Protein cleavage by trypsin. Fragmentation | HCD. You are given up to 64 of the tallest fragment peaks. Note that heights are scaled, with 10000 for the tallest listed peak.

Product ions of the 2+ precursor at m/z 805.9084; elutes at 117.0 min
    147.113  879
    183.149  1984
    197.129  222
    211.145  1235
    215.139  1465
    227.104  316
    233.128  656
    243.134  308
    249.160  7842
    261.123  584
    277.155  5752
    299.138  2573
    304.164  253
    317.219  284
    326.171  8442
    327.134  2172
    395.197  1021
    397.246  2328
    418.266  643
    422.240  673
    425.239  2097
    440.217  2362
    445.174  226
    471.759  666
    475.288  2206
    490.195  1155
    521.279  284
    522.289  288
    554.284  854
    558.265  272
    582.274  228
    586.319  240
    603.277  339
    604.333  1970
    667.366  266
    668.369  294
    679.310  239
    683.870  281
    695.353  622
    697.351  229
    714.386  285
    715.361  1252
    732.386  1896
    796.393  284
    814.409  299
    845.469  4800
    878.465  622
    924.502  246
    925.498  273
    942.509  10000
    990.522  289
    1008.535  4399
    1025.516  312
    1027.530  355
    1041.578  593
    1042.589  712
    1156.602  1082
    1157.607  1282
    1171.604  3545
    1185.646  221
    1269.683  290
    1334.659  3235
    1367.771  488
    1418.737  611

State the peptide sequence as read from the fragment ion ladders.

Precursor neutral mass is 1609.802 Da (m/z 805.9084, charge state 2+).

y ladder as read from the C-terminus, with water plus a proton (19.018) as the base:
y1 147.113: +128.095 = K
y3 317.219: +170.106 = a mass that would fit A + V, or G + L/I
y4 418.266: +101.047 = T
y5 475.288: +57.022 = G
y6 604.333: +129.045 = E
y7 732.386: +128.053 = Q
y8 845.469: +113.083 = L/I
y9 1008.535: +163.066 = Y
y10 1171.604: +163.069 = Y
y11 1334.659: +163.055 = Y
Remaining mass between the last y ion and MH+: 276.15 = a mass that would fit L/I + Y

Series: b; read from: N-terminus; start: a proton (1.007):
b2 277.155: +276.148 = a mass that would fit L/I + Y
b3 440.217: +163.062 = Y
b4 603.277: +163.060 = Y

So far the sequence reads [gap 276.148]YYYLQEGT[gap 170.106]K, with masses in place of the unread parts. L = Leu or Ile.

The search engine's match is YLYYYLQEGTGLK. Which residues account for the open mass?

276.148: YL, 276.147 by calculation
170.106: GL, 170.106 by calculation
The whole peptide comes to 1609.803 Da, against 1609.802 measured.

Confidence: 99%
Ion assignments: 147.113 y1; 249.160 a2; 277.155 b2; 299.138 int(YY-CO); 317.219 y3; 327.134 int(YY); 418.266 y4; 440.217 b3; 475.288 y5; 490.195 int(YYY); 586.319 y6-H2O; 603.277 b4; 604.333 y6; 714.386 y7-H2O; 715.361 y7-NH3; 732.386 y7; 845.469 y8; 990.522 y9-H2O; 1008.535 y9; 1171.604 y10; 1334.659 y11
Another precursor seems to contribute: EIPLDVPPQVC[+57.0215]ITK (2+), giving 243.134 b2; 521.279 y4; 667.366 b6; 942.509 y8; 1041.578 y9; 1156.602 y10; 1269.683 y11